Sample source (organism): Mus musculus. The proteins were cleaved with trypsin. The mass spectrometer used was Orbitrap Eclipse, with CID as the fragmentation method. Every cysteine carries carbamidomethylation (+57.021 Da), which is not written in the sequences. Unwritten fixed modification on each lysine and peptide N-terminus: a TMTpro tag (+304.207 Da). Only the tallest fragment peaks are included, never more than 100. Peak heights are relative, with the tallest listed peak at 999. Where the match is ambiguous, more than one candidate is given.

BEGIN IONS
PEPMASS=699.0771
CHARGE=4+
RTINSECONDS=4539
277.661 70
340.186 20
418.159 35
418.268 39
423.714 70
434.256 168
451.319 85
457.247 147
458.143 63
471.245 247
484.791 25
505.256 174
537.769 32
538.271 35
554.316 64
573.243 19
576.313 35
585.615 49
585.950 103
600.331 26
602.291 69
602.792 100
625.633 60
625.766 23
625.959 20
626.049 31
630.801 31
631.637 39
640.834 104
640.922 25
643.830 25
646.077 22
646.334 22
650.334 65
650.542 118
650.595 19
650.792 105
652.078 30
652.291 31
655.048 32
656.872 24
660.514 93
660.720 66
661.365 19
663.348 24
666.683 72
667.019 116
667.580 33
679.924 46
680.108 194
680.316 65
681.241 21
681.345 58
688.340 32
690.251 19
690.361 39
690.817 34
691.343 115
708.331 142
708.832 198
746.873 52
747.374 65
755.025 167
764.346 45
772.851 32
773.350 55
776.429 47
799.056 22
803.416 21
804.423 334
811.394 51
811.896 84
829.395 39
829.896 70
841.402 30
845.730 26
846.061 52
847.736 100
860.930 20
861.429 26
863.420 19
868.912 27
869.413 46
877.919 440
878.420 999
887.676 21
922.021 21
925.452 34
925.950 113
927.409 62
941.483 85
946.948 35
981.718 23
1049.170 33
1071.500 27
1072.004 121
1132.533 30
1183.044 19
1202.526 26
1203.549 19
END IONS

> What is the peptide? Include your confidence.
EPCLHPLEPDEVEYEPRGS(+79.97)R
Certainty: firm
Other possibilities: none

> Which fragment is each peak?
y5-98^2 277.661, int PLE 340.186, y7-98^2 423.714, b1 434.256, b5^2 471.245, y9-98^2 537.769, y9-98^2 M+1 538.271, y5-98 554.316, b7^2 576.313, y10-98^2 602.291, y10-98^2 M+1 602.792, b8^2 640.834, y5 652.291, a3 663.348, b3 691.343, y12-98^2 708.331, y12-98^2 M+1 708.832, b10^2 746.873, b10^2 M+1 747.374, y13-98^2 772.851, y13-98^2 M+1 773.350, a4 776.429, b17^3 799.056, b4 804.423, b11^2 811.394, b11^2 M+1 811.896, y14-98^2 829.395, y14-98^2 M+1 829.896, b12^2 860.930, b12^2 M+1 861.429, y15-98^2 877.919, b13^2 925.452, b5 941.483, b15^2 1071.500

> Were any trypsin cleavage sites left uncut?
missed=1; after R17.

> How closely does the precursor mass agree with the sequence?
A theoretical m/z of 699.0773 puts the error at -0.3 ppm.